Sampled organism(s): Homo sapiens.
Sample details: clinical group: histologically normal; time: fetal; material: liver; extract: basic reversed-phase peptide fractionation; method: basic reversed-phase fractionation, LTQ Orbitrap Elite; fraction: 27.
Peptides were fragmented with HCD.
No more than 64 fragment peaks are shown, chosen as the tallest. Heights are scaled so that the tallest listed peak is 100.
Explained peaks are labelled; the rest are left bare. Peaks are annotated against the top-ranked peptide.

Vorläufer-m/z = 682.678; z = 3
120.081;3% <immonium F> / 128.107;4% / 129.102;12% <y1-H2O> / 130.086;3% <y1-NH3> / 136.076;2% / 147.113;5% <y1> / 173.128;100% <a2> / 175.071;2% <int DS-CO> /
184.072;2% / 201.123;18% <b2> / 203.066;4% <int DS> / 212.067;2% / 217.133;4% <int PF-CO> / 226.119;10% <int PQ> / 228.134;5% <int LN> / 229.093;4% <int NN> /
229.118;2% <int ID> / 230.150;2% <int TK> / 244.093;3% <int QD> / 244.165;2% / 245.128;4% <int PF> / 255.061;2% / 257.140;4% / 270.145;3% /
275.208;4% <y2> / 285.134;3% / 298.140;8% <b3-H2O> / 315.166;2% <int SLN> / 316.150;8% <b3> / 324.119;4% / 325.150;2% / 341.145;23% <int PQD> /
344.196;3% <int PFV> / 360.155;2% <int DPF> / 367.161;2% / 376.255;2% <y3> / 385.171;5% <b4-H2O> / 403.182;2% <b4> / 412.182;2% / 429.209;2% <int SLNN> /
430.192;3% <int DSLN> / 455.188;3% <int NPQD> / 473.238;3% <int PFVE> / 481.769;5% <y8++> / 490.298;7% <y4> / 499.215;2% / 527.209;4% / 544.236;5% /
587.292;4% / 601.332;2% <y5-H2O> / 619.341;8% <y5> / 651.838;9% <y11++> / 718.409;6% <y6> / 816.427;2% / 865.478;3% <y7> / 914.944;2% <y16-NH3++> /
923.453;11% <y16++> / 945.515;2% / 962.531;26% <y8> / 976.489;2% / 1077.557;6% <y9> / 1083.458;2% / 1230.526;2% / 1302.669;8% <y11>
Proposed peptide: SIDSLNNPQDPFVENTKK
Est. probability: 99%
Modifications: none | Molecular formula: C88H140N24O32 | Theoretical neutral mass: 2045.0065 Da | Bonds covered: 13 of 17 | Species: Homo sapiens